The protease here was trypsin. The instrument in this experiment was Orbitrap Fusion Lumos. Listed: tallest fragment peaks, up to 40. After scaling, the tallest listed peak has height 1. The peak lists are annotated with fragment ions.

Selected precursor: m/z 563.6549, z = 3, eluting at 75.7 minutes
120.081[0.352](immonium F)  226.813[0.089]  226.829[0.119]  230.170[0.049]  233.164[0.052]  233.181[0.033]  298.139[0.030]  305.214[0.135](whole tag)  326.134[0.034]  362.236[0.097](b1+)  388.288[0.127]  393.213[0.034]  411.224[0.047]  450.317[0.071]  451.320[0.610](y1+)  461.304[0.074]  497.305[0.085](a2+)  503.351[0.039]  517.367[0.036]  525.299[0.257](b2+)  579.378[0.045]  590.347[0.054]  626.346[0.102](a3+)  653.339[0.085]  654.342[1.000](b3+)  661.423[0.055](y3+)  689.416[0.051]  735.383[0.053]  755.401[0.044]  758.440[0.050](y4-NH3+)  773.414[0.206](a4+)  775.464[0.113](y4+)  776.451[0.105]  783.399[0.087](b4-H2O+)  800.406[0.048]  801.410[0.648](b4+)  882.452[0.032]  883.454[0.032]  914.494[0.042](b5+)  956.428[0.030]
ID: (tmtpro)-GYEFIND(-h2o)IK(tmtpro)
Certainty: highly likely, 90%
Chemical formula: C67[13C]14H123N13[15N]4O21
Monoisotopic mass: 1687.9431 Da
Error: -0.1 ppm
Bond coverage: 7 of 8
Precursor neutral mass: 1687.943 Da